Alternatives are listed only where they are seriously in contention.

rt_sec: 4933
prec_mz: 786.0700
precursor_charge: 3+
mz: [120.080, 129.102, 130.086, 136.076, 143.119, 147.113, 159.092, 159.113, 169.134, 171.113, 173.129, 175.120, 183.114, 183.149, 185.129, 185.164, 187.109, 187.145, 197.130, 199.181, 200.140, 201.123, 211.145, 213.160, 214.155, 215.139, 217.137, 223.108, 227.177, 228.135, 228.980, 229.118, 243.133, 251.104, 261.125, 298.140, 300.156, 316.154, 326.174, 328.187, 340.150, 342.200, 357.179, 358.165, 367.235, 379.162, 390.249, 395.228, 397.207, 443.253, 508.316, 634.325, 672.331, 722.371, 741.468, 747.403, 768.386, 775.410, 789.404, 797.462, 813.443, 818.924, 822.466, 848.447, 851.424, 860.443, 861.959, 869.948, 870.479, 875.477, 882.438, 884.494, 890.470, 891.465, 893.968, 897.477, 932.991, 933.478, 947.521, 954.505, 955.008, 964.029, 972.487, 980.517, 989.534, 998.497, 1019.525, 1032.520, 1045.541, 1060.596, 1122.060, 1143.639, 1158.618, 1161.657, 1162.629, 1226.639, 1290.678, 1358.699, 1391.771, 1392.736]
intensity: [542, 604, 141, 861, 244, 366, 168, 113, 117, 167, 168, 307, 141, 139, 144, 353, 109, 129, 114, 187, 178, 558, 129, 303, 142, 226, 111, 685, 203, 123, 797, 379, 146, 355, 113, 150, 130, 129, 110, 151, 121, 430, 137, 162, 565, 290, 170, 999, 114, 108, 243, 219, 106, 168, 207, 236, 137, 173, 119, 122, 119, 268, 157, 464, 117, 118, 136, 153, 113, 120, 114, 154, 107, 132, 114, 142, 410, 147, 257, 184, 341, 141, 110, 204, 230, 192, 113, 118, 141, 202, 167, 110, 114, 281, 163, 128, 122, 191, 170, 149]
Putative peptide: SYQIDISGTTETLVTLEDSRK, 99%
Mods: none; Chemical formula: C100H166N26O39; Theoretical neutral mass: 2355.1805 Da; Residues whose order the peaks leave open: S1-Y2, G8-T9, E17-D18, S19-R20
Assigned peaks:
129.102 → y1-H2O
130.086 → y1-NH3
136.076 → immonium Y
147.113 → y1
223.108 → a2
251.104 → b2
298.140 → int. DIS-H2O
316.154 → int. DIS
340.150 → int. LED-H2O
357.179 → int. QID
358.165 → int. LED
379.162 → b3
390.249 → y3
443.253 → int. ETLV
634.325 → y5
747.403 → y6
775.410 → y14++
818.924 → y15++
848.447 → y7
875.477 → y16++
932.991 → y17++
947.521 → y8
980.517 → y18-H2O++
989.534 → y18++
1060.596 → y9
1143.639 → y10-H2O
1161.657 → y10
1290.678 → y11
1391.771 → y12

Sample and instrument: The sample: organism: Metallosphaera javensis; material: whole cells; treatment: none (host monoculture). Enzymatic digestion was performed using trypsin. The measurements used Orbitrap Exploris 480 as the mass spectrometer and HCD for fragmentation.